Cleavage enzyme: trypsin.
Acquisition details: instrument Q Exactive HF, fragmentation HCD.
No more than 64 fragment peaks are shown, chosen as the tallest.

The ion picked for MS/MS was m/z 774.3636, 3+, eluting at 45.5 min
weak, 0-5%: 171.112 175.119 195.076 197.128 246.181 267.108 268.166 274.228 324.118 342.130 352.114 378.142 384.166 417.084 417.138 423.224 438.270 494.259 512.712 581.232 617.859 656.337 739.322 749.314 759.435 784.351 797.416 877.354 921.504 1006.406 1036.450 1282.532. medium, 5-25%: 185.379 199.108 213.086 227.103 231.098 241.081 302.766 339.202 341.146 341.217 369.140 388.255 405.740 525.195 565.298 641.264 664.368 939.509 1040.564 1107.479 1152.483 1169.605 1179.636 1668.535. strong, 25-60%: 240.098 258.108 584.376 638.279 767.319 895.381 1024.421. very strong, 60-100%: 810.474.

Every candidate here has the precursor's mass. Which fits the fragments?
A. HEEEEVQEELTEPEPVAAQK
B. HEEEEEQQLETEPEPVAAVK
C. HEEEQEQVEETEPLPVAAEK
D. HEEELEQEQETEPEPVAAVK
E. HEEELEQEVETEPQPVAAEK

(D)
The number of matched b and y ions is 3 for A, 12 for B, 3 for C, 18 for D and 8 for E.

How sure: 99%
Identified fragments: 171.112 (int(VA)); 197.128 (int(PV)); 199.108 (int(EP-CO)); 213.086 (int(ET-H2O)); 227.103 (int(EP)); 231.098 (int(ET)); 240.098 (int(EQ-H2O)); 246.181 (y2); 258.108 (int(EQ)); 267.108 (b2); 268.166 (int(PVA)); 339.202 (int(PVAA)); 341.217 (int(VAAV)); 378.142 (b3-H2O); 384.166 (b6²⁺); 388.255 (y4); 405.740 (y8²⁺); 423.224 (int(PEPV)); 438.270 (int(PVAAV)); 494.259 (int(PEPVA)); 512.712 (b8²⁺); 525.195 (b4); 565.298 (int(PEPVAA)); 584.376 (y6); 638.279 (b5); 641.264 (b10²⁺); 739.322 (a6); 749.314 (b6-H2O); 767.319 (b6); 810.474 (y8); 895.381 (b7); 921.504 (y9-H2O); 939.509 (y9); 1006.406 (b8-H2O); 1024.421 (b8); 1040.564 (y10); 1152.483 (b9); 1169.605 (y11)